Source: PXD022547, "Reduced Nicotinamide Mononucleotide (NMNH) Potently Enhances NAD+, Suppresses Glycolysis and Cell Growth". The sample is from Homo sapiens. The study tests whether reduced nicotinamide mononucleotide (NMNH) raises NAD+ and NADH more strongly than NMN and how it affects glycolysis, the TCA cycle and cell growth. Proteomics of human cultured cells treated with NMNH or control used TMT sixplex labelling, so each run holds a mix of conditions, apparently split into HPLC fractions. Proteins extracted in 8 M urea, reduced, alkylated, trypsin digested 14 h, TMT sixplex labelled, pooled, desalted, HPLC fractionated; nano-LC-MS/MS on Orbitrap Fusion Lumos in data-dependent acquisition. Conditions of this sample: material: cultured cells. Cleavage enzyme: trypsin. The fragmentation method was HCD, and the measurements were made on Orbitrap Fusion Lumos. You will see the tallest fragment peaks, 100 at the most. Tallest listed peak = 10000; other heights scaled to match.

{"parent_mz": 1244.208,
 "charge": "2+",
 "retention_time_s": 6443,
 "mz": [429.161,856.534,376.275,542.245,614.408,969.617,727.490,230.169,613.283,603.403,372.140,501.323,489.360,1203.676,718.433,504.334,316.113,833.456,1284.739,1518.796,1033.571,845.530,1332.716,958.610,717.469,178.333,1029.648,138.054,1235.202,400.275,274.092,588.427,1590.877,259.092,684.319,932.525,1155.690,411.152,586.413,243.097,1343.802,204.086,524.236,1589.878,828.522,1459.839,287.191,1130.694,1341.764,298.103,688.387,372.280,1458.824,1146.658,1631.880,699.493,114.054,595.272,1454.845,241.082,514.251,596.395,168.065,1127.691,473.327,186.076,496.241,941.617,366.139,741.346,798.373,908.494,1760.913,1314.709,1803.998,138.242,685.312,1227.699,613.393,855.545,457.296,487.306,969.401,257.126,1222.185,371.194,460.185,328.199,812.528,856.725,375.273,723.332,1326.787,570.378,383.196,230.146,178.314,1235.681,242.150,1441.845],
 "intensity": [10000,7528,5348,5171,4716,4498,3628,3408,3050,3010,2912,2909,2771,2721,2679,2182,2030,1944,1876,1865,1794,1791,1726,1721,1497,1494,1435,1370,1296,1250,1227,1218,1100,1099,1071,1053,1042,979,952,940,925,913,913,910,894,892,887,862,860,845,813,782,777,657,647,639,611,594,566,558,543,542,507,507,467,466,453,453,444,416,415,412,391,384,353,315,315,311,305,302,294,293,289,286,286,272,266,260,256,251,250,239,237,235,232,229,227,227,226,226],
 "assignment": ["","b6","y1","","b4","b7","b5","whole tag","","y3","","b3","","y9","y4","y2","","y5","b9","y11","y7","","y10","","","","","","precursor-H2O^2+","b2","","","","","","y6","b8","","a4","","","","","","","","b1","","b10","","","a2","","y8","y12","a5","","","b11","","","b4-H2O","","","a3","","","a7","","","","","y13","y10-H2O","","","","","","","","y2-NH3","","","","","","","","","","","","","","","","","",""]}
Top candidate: [TMT6plex]-GLTLIELWEGLTVDDVQK[TMT6plex]
Est. probability: 99%
Theoretical neutral mass: 2486.4038 Da; Explained intensity: 50%; Cleavages seen: 17 of 17; Precursor neutral mass: 2486.401 Da; Order not fixed by the main ion series: none